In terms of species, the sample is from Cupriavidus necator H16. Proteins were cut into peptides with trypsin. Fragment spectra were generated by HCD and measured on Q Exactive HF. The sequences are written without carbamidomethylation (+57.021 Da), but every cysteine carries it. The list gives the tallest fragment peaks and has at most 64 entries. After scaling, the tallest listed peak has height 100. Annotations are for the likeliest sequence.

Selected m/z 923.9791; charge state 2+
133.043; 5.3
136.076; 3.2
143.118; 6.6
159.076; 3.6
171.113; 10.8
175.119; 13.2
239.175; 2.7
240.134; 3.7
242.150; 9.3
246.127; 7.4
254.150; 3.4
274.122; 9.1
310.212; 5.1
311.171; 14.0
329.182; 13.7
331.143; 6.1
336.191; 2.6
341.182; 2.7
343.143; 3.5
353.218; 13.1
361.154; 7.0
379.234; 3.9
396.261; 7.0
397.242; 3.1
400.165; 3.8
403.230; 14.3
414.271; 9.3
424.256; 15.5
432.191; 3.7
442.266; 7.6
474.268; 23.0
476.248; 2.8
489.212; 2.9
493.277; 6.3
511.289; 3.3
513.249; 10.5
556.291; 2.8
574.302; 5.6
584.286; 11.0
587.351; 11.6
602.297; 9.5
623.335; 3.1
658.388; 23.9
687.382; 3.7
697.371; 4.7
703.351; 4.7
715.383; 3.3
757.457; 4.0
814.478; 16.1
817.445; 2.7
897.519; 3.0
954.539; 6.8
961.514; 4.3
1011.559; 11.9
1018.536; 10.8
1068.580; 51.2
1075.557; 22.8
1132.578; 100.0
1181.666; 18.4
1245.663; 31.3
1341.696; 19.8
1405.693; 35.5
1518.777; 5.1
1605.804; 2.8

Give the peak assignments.
133.043,imm. C(cam)
143.118,a2
159.076,int(AS)
171.113,b2
175.119,y1
242.150,b3
246.127,int(LC-CO)
274.122,int(LC)
311.171,b4-H2O
329.182,b4
331.143,int(CIG)
343.143,int(SLC-H2O)
361.154,int(SLC)
403.230,y3
414.271,a5
424.256,b5-H2O
432.191,int(ASLC)
442.266,b5
474.268,y4
574.302,a6
584.286,b6-H2O
587.351,y5
602.297,b6
623.335,y13++
658.388,y6
687.382,a7
697.371,b7-H2O
703.351,y14++
715.383,b7
757.457,y7
814.478,y8
897.519,y9-CH4SO
954.539,y10-CH4SO
961.514,y9
1011.559,y11-CH4SO
1018.536,y10
1068.580,y12-CH4SO
1075.557,y11
1132.578,y12
1181.666,y13-CH4SO
1245.663,y13
1341.696,y14-CH4SO
1405.693,y14
1518.777,y15
1605.804,y16

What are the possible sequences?
1. GLASLCIGGGM[Oxidation]GVALAVER, probability 99%

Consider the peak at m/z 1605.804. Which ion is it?
Ion: y16. m/z: 1605.804. Corresponds to the last 16 residues (SLCIGGGMGVALAVER), charge 1+.

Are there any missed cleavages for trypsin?
Missed sites: 0.